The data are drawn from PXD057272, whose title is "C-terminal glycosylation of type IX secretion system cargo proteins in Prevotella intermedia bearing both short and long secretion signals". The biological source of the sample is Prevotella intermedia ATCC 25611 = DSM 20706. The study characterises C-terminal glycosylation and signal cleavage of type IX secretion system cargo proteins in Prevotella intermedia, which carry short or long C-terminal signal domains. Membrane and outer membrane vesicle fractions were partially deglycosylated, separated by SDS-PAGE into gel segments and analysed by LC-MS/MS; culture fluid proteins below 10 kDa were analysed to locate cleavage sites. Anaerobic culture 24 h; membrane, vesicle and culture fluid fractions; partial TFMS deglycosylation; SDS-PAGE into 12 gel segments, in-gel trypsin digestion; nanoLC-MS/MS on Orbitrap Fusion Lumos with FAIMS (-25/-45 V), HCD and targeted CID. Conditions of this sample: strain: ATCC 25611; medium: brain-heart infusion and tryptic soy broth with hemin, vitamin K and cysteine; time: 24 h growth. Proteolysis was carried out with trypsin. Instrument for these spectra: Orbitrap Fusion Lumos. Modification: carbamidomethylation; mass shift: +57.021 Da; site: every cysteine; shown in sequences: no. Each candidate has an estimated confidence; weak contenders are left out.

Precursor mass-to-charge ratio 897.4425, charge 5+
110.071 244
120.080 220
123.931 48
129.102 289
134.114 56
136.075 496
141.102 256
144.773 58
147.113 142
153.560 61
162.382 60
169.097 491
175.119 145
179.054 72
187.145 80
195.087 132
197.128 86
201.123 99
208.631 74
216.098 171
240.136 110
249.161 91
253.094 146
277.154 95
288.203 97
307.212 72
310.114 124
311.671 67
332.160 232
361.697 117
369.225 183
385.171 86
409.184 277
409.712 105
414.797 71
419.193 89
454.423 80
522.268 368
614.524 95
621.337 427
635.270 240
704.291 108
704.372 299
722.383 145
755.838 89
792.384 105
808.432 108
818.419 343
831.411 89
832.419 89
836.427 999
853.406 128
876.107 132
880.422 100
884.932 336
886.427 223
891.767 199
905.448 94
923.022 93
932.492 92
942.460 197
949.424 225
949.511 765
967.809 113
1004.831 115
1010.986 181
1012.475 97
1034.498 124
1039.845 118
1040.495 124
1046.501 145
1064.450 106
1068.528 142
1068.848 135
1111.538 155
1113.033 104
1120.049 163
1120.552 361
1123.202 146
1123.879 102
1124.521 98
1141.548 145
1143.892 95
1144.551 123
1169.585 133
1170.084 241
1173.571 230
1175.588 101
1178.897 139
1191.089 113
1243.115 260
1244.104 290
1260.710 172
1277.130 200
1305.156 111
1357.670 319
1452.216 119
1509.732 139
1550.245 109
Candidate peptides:
#1 DHGVIVTNIPAYSTDSVTQFVFAHLLNIATHADHYACQTR (high)
Modified residues: only the fixed ones
Molecular formula: C199H300N56O61S
Monoisotopic mass: 4482.1815 Da
Cleavages seen: 18 of 39
Fragment ions: 110.071 (H immonium), 120.080 (F immonium), 136.075 (Y immonium), 141.102 (internal PA-CO), 169.097 (internal PA), 175.119 (y1+), 195.087 (internal HG), 201.123 (internal VT), 216.098 (internal TN), 253.094 (b2+), 310.114 (b3+), 332.160 (internal PAY), 361.697 (b7++), 409.184 (b4+), 409.712 (b8-H2O++), 419.193 (internal PAYS), 522.268 (b5+), 621.337 (b6+), 635.270 (internal PAYSTD), 704.372 (b7-H2O+), 722.383 (b7+), 792.384 (b15++), 808.432 (a8+), 818.419 (b8-H2O+), 836.427 (b8+), 905.448 (y23+++), 932.492 (b9-NH3+), 942.460 (y16++), 949.511 (b9+), 1010.986 (y17++), 1046.501 (y18++), 1068.528 (y28+++), 1111.538 (y19-NH3++), 1120.049 (y19++), 1120.552 (y19++ iso1), 1169.585 (y20++), 1170.084 (y20++ iso1), 1178.897 (y31+++), 1243.115 (y21++), 1357.670 (y23++), 1550.245 (y27-NH3++)